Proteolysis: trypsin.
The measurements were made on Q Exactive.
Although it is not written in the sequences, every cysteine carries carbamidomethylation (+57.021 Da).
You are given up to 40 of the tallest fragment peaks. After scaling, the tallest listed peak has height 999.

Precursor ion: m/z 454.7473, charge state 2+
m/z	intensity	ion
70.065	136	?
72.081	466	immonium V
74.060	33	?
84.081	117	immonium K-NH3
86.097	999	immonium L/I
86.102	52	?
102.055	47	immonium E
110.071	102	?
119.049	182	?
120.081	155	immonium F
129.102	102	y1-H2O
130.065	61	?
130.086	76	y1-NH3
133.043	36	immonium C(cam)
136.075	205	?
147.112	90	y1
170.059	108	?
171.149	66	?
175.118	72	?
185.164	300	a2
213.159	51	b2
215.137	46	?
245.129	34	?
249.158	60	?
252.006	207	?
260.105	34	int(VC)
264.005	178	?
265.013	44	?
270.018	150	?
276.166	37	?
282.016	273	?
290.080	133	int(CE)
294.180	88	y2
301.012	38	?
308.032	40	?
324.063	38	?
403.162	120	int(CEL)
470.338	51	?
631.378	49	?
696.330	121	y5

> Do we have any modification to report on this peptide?
No, none.

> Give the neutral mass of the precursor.
907.480 Da, obtained as 2 × (m/z − 1.00728).

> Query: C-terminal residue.
It is lysine (K).

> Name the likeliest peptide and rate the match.
  LVCELFK (highly likely)